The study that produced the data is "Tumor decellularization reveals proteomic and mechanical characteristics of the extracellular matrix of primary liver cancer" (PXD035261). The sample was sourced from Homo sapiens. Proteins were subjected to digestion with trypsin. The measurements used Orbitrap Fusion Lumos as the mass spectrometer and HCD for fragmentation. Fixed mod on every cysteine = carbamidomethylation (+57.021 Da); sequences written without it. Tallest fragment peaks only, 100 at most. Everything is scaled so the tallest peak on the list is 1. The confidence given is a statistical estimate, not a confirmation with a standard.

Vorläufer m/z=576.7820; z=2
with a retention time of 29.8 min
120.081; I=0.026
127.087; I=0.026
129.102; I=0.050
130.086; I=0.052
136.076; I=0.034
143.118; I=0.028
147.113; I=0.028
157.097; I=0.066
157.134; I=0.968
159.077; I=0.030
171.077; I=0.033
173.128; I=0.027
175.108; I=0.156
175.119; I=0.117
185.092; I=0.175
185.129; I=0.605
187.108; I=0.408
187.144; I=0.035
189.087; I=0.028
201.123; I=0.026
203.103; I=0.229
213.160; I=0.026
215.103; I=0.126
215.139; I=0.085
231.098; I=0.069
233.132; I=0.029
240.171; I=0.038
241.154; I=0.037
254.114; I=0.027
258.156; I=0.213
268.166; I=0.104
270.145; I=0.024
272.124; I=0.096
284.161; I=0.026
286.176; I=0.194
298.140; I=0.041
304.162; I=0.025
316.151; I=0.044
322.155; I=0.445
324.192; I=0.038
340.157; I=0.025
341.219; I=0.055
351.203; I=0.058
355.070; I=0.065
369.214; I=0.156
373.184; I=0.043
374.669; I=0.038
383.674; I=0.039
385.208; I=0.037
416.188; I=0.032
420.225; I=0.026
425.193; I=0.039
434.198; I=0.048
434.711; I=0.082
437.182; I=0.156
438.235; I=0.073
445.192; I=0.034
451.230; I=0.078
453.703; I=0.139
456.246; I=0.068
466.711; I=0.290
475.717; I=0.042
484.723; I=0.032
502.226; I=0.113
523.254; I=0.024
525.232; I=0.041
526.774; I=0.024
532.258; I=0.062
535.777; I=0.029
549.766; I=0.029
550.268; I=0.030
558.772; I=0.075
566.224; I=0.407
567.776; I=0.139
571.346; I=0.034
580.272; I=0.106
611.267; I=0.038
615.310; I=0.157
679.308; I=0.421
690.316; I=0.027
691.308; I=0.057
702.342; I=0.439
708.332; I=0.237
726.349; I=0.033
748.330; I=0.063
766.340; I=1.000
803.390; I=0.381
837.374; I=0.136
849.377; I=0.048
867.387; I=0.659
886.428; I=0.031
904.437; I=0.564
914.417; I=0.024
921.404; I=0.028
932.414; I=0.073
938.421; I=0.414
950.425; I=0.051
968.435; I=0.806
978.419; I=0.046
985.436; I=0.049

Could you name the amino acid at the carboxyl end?
R (arginine).

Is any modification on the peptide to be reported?
Yes, the peptide is modified: oxidation on M9.

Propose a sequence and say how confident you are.
ALTTSLEDM(+15.99)R
Chance of being right: 99%

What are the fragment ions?
157.134 = a2+, 171.077 = int(TS-H2O), 173.128 = int(SL-CO), 175.108 = int(TT-CO), 175.119 = y1+, 185.092 = int(TT-H2O), 185.129 = b2+, 187.144 = int(LT-CO), 189.087 = int(TS), 201.123 = int(SL), 203.103 = int(TT), 215.139 = int(LT), 258.156 = y2-CH4SO+, 268.166 = b3-H2O+, 286.176 = b3+, 322.155 = y2+, 340.157 = y5++, 369.214 = b4-H2O+, 373.184 = y3-CH4SO+, 374.669 = y6-H2O++, 383.674 = y6++, 425.193 = y7-H2O++, 434.198 = y7++, 437.182 = y3+, 445.192 = int(SLED), 456.246 = b5-H2O+, 475.717 = y8-H2O++, 484.723 = y8++, 502.226 = y4-CH4SO+, 532.258 = y9-H2O++, 566.224 = y4+, 567.776 = precursor-H2O++, 615.310 = y5-CH4SO+, 679.308 = y5+, 702.342 = y6-CH4SO+, 748.330 = y6-H2O+, 766.340 = y6+, 803.390 = y7-CH4SO+, 849.377 = y7-H2O+, 867.387 = y7+, 904.437 = y8-CH4SO+, 950.425 = y8-H2O+, 968.435 = y8+

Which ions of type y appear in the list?
y1, y2, y3, y4, y5, y6, y7 and y8.

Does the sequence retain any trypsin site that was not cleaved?
There are none.

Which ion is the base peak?
The ion y6+ gives the peak at m/z 766.340; it corresponds to the last 6 residues (SLEDMR), charge 1+.